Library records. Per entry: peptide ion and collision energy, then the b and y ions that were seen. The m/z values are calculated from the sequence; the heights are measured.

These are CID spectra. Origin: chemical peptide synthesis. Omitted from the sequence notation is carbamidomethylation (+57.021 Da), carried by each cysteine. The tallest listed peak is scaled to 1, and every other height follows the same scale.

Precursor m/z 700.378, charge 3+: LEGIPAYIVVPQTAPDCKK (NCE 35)
> 218.123 0.001 (y3++)
> 243.134 0.048 (b2)
> 275.208 0.001 (y2)
> 300.155 0.043 (b3)
> 359.681 0.001 (y6++)
> 410.205 0.001 (y7++)
> 413.239 0.069 (b4)
> 435.238 0.002 (y3)
> 474.234 0.001 (y8++)
> 510.292 0.001 (b5)
> 522.761 0.014 (y9++)
> 550.265 0.001 (y4)
> 572.295 0.003 (y10++)
> 581.329 0.002 (b6)
> 621.829 0.004 (y11++)
> 647.318 0.018 (y5)
> 678.371 0.007 (y12++)
> 718.355 0.044 (y6)
> 744.393 0.003 (b7)
> 759.903 0.009 (y13++)
> 795.421 0.006 (y14++)
> 819.403 0.001 (y7)
> 843.948 1.000 (y15++)
> 857.477 0.002 (b8)
> 900.490 0.012 (y16++)
> 929.001 0.365 (y17++)
> 947.461 0.001 (y8)
> 956.545 0.004 (b9)
> 977.011 0.001 (b18++)
> 993.522 0.023 (y18++)
> 1044.514 0.011 (y9)
> 1055.614 0.003 (b10)
> 1143.583 0.001 (y10)
> 1242.651 0.001 (y11)
> 1355.735 0.001 (y12)

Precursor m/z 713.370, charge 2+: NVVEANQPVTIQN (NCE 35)
> 214.119 0.018 (b2)
> 261.119 0.162 (y2)
> 313.187 0.113 (b3)
> 374.203 0.096 (y3)
> 442.230 0.119 (b4)
> 475.251 0.389 (y4)
> 513.267 0.271 (b5)
> 574.320 0.099 (y5)
> 627.310 0.286 (b6)
> 671.372 1.000 (y6)
> 755.368 0.797 (b7)
> 799.431 0.357 (y7)
> 852.421 0.020 (b8)
> 913.474 0.465 (y8)
> 951.489 0.605 (b9)
> 984.511 0.223 (y9)
> 1052.537 0.194 (b10)
> 1113.553 0.242 (y10)
> 1165.621 0.327 (b11)
> 1212.622 0.008 (y11)
> 1293.680 0.071 (b12)

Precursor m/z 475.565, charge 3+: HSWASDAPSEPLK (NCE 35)
> 147.113 0.020 (y1)
> 206.092 0.002 (b3++)
> 225.098 0.003 (b2)
> 241.611 0.016 (b4++)
> 243.650 0.003 (y4++)
> 260.197 0.005 (y2)
> 285.127 0.038 (b5++)
> 287.166 0.002 (y5++)
> 335.692 0.933 (y6++)
> 342.640 0.094 (b6++)
> 357.250 0.094 (y3)
> 371.211 0.156 (y7++)
> 378.159 0.808 (b7++)
> 411.178 0.069 (b3)
> 426.685 0.057 (b8++)
> 428.724 0.076 (y8++)
> 470.201 0.015 (b9++)
> 482.215 0.072 (b4)
> 486.292 0.016 (y4)
> 534.723 0.021 (b10++)
> 569.247 0.070 (b5)
> 573.324 0.129 (y5)
> 583.249 0.024 (b11++)
> 639.791 0.127 (b12++)
> 644.314 0.004 (y12++)
> 670.377 1.000 (y6)
> 684.274 0.426 (b6)
> 741.414 0.038 (y7)
> 755.311 0.381 (b7)
> 852.363 0.011 (b8)
> 856.441 0.024 (y8)
> 939.396 0.001 (b9)
> 943.473 0.001 (y9)
> 1068.438 0.001 (b10)

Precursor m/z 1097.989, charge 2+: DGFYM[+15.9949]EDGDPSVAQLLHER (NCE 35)
> 304.162 0.001 (y2)
> 320.124 0.003 (b3)
> 441.220 0.042 (y3)
> 483.187 0.008 (b4)
> 554.305 0.040 (y4)
> 575.322 0.011 (y10++)
> 630.223 0.028 (b5)
> 661.347 0.010 (y12++)
> 667.389 0.041 (y5)
> 759.265 0.033 (b6)
> 783.381 0.005 (y14++)
> 795.447 0.045 (y6)
> 856.899 0.032 (y15++)
> 866.484 0.124 (y7)
> 874.292 0.066 (b7)
> 931.314 0.026 (b8)
> 938.431 0.033 (y16++)
> 946.412 0.005 (b17++)
> 965.553 0.031 (y8)
> 1011.965 0.021 (y17++)
> 1046.341 0.254 (b9)
> 1052.585 0.013 (y9)
> 1143.394 0.001 (b10)
> 1149.637 1.000 (y10)
> 1230.426 0.010 (b11)
> 1264.664 0.023 (y11)
> 1321.686 0.177 (y12)
> 1329.494 0.023 (b12)
> 1400.531 0.014 (b13)
> 1436.713 0.048 (y13)
> 1528.590 0.006 (b14)
> 1565.755 0.025 (y14)
> 1641.674 0.011 (b15)
> 1712.791 0.009 (y15)
> 1754.758 0.012 (b16)
> 1875.854 0.001 (y16)
> 1891.817 0.012 (b17)

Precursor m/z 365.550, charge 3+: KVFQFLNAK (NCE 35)
> 109.579 0.001 (y2++)
> 147.113 0.047 (y1)
> 166.600 0.030 (y3++)
> 188.123 0.003 (b3++)
> 218.150 0.042 (y2)
> 223.142 0.151 (y4++)
> 228.171 0.051 (b2)
> 252.152 0.492 (b4++)
> 296.676 0.156 (y5++)
> 325.687 0.225 (b5++)
> 332.193 0.674 (y3)
> 360.706 0.007 (y6++)
> 375.239 0.095 (b3)
> 382.229 0.382 (b6++)
> 434.240 0.122 (y7++)
> 439.250 0.031 (b7++)
> 445.277 1.000 (y4)
> 474.769 0.039 (b8++)
> 483.774 0.066 (y8++)
> 503.298 0.587 (b4)
> 592.345 0.633 (y5)
> 650.366 0.238 (b5)
> 720.404 0.002 (y6)
> 763.450 0.005 (b6)
> 877.493 0.001 (b7)

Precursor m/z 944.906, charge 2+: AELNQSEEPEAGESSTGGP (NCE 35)
> 314.171 0.005 (b3)
> 331.161 0.006 (y4)
> 418.193 0.008 (y5)
> 428.214 0.008 (b4)
> 505.225 0.037 (y6)
> 556.273 0.040 (b5)
> 634.268 0.008 (y7)
> 643.305 0.017 (b6)
> 691.289 0.098 (y8)
> 762.326 0.068 (y9)
> 772.347 0.179 (b7)
> 891.369 0.011 (y10)
> 901.390 0.651 (b8)
> 988.422 1.000 (y11)
> 998.443 0.010 (b9)
> 1117.464 0.368 (y12)
> 1127.485 0.078 (b10)
> 1198.522 0.135 (b11)
> 1246.507 0.035 (y13)
> 1255.544 0.018 (b12)
> 1333.539 0.092 (y14)
> 1384.586 0.083 (b13)
> 1461.598 0.022 (y15)
> 1471.618 0.031 (b14)
> 1558.650 0.023 (b15)
> 1575.641 0.040 (y16)
> 1659.698 0.032 (b16)
> 1716.719 0.020 (b17)
> 1773.741 0.016 (b18)

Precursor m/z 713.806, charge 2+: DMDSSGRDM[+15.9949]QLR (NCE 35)
> 247.075 0.020 (b2)
> 288.203 0.053 (y2)
> 362.102 0.014 (b3)
> 375.148 0.010 (b7++)
> 416.262 0.070 (y3)
> 417.716 0.004 (y6++)
> 432.661 0.013 (b8++)
> 446.227 0.032 (y7++)
> 449.134 0.027 (b4)
> 489.743 0.036 (y8++)
> 506.179 0.008 (b9++)
> 533.259 0.802 (y9++)
> 536.166 0.046 (b5)
> 563.297 0.311 (y4)
> 570.208 0.024 (b10++)
> 590.772 0.101 (y10++)
> 593.187 0.007 (b6)
> 656.293 1.000 (y11++)
> 678.324 0.131 (y5)
> 749.288 0.081 (b7)
> 834.425 0.019 (y6)
> 864.315 0.502 (b8)
> 891.447 0.039 (y7)
> 978.479 0.017 (y8)
> 1011.351 0.024 (b9)
> 1065.511 0.010 (y9)
> 1139.409 0.061 (b10)
> 1180.537 0.002 (y10)
> 1252.493 0.085 (b11)
> 1311.578 0.003 (y11)

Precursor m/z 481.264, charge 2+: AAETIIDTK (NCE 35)
> 143.081 0.164 (b2)
> 147.113 0.026 (y1)
> 248.160 1.000 (y2)
> 272.124 0.226 (b3)
> 295.181 0.011 (y5++)
> 363.187 0.660 (y3)
> 373.172 0.250 (b4)
> 410.227 0.439 (y7++)
> 445.745 0.055 (y8++)
> 476.271 0.144 (y4)
> 486.256 0.175 (b5)
> 589.356 0.451 (y5)
> 599.340 0.316 (b6)
> 690.403 0.898 (y6)
> 714.367 0.241 (b7)
> 815.415 0.047 (b8)
> 819.446 0.979 (y7)
> 890.483 0.041 (y8)

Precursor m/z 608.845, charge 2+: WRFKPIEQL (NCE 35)
> 260.160 0.123 (y2)
> 343.188 0.228 (b2)
> 358.206 0.034 (b5++)
> 364.221 0.005 (y6++)
> 389.203 0.049 (y3)
> 414.748 0.105 (b6++)
> 479.269 0.126 (b7++)
> 490.256 0.072 (b3)
> 502.287 0.007 (y4)
> 515.806 0.015 (y8++)
> 543.298 0.983 (b8++)
> 599.340 0.892 (y5)
> 618.351 1.000 (b4)
> 715.404 0.021 (b5)
> 727.435 0.041 (y6)
> 828.488 0.602 (b6)
> 874.503 0.147 (y7)
> 957.531 0.758 (b7)
> 1030.604 0.018 (y8)
> 1085.589 0.009 (b8)

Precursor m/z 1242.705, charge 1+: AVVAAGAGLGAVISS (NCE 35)
> 405.234 0.002 (y4)
> 412.255 0.007 (b5)
> 469.277 0.023 (b6)
> 533.293 0.006 (y6)
> 540.314 0.038 (b7)
> 597.336 0.078 (b8)
> 646.377 0.020 (y7)
> 703.398 0.102 (y8)
> 710.420 0.164 (b9)
> 767.441 0.164 (b10)
> 774.436 0.014 (y9)
> 831.457 0.056 (y10)
> 838.478 0.472 (b11)
> 902.494 0.040 (y11)
> 937.547 1.000 (b12)
> 973.531 0.040 (y12)
> 1050.631 0.852 (b13)
> 1072.600 0.022 (y13)
> 1137.663 0.837 (b14)
> 1171.668 0.019 (y14)

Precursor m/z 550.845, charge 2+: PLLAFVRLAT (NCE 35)
> 191.103 0.009 (y2)
> 211.144 0.226 (b2)
> 280.182 0.001 (y5++)
> 304.187 0.008 (y3)
> 324.228 0.184 (b3)
> 353.716 0.001 (y6++)
> 395.265 0.176 (b4)
> 399.255 0.100 (b7++)
> 445.777 0.008 (y8++)
> 455.797 0.347 (b8++)
> 460.288 0.136 (y4)
> 491.316 1.000 (b9++)
> 502.319 0.002 (y9++)
> 542.334 0.451 (b5)
> 559.356 0.197 (y5)
> 641.402 0.079 (b6)
> 706.425 0.396 (y6)
> 777.462 0.450 (y7)
> 797.503 0.088 (b7)
> 890.546 0.602 (y8)
> 910.587 0.070 (b8)
> 981.624 0.076 (b9)
> 1003.630 0.032 (y9)

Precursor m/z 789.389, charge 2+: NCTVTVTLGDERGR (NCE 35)
> 232.140 0.072 (y2)
> 275.081 0.110 (b2)
> 376.129 0.051 (b3)
> 388.242 0.157 (y3)
> 452.236 0.037 (y8++)
> 475.197 0.079 (b4)
> 501.770 0.051 (y9++)
> 517.284 1.000 (y4)
> 552.294 0.064 (y10++)
> 576.245 0.048 (b5)
> 601.828 0.052 (y11++)
> 632.311 0.078 (y5)
> 652.352 0.151 (y12++)
> 675.313 0.083 (b6)
> 689.333 0.117 (y6)
> 702.333 0.020 (b13++)
> 732.367 0.120 (y13++)
> 776.361 0.034 (b7)
> 802.417 0.020 (y7)
> 889.445 0.025 (b8)
> 903.464 0.138 (y8)
> 946.466 0.023 (b9)
> 1002.533 0.051 (y9)
> 1061.493 0.118 (b10)
> 1103.580 0.106 (y10)
> 1190.536 0.019 (b11)
> 1202.649 0.024 (y11)
> 1303.696 0.022 (y12)
> 1346.637 0.045 (b12)
> 1403.658 0.056 (b13)

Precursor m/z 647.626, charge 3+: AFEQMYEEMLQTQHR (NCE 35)
> 219.113 0.054 (b2)
> 271.146 0.001 (y4++)
> 312.178 0.004 (y2)
> 335.175 0.001 (y5++)
> 348.155 0.017 (b3)
> 391.717 0.004 (y6++)
> 440.236 0.004 (y3)
> 457.237 0.021 (y7++)
> 476.214 0.016 (b4)
> 521.759 0.010 (y8++)
> 541.284 0.012 (y4)
> 586.280 0.051 (y9++)
> 607.254 0.023 (b5)
> 667.812 0.148 (y10++)
> 733.332 0.212 (y11++)
> 770.318 0.006 (b6)
> 782.427 0.005 (y6)
> 797.361 0.296 (y12++)
> 861.882 1.000 (y13++)
> 883.879 0.003 (b14++)
> 899.360 0.002 (b7)
> 913.467 0.003 (y7)
> 935.417 0.021 (y14++)
> 1028.403 0.003 (b8)
> 1042.510 0.002 (y8)
> 1159.443 0.001 (b9)
> 1272.527 0.001 (b10)
> 1400.586 0.001 (b11)